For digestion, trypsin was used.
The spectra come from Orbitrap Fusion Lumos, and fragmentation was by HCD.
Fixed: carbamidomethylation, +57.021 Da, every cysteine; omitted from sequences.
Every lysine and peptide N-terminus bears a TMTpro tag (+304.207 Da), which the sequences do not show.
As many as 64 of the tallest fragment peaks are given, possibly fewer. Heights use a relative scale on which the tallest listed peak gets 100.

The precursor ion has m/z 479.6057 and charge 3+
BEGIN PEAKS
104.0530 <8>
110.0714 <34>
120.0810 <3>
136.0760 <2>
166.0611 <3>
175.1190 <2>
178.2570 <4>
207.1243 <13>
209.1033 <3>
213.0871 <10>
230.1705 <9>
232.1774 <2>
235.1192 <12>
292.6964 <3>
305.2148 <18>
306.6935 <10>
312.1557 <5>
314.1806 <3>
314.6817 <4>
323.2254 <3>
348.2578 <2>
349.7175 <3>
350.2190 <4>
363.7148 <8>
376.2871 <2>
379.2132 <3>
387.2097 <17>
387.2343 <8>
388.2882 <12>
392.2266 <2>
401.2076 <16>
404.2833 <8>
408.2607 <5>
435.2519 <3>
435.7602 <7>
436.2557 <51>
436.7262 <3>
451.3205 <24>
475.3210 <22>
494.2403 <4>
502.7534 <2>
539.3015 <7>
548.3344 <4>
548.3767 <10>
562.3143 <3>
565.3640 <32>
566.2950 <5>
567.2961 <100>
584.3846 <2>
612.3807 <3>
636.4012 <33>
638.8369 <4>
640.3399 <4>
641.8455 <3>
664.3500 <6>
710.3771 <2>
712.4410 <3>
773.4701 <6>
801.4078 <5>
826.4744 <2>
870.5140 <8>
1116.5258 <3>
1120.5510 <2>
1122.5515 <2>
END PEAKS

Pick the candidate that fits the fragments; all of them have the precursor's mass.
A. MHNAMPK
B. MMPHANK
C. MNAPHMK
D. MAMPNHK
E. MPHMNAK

The answer is B. Matches among the b and y ions: 3 for A, 12 for B, 2 for C, 2 for D and 5 for E.

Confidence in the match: confident
Ions assigned:
m/z 451.3205: y1 +K
m/z 565.3640: y2 +N
m/z 636.4012: y3 +A
m/z 387.2343: y4^2 +H
m/z 870.5140: y5 +P
m/z 435.7602: y5^2
m/z 436.2557: b1 +M
m/z 567.2961: b2 +M
m/z 664.3500: b3 +P
m/z 801.4078: b4 +H
m/z 401.2076: b4^2
m/z 436.7262: b5^2 +A
m/z 548.3344: y2-NH3
m/z 408.2607: a1
m/z 539.3015: a2
m/z 207.1243: internal PH-CO
m/z 209.1033: internal HA
m/z 235.1192: internal PH
m/z 104.0530: immonium M
m/z 110.0714: immonium H
m/z 305.2148: intact tag